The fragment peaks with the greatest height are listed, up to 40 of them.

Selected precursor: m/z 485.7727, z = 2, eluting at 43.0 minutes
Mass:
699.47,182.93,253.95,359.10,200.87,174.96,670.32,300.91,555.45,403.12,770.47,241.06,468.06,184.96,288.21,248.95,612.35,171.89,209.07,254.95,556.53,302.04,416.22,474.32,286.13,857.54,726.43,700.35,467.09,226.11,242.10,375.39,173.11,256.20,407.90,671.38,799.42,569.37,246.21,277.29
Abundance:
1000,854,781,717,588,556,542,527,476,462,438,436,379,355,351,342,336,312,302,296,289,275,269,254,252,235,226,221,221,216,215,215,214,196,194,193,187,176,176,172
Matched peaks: y3 (375.39), y4 (474.32), y6 (699.47), y7 (770.47), y8 (857.54), y2-H2O (286.13), y6 M+1 (700.35)
Call: LSAPQVAER
Estimated probability: 50%
Not ruled out: ISAPQVAER (50%)
The I/L forms fit the peaks equally well.

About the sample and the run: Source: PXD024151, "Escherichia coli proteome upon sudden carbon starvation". The sample was sourced from Escherichia coli. Recorded for this sample: material: cells. Digestion protease: trypsin. Spectra were acquired by CID fragmentation; the instrument was LTQ Orbitrap Elite. The fragment scans are low resolution (about ±0.5 m/z).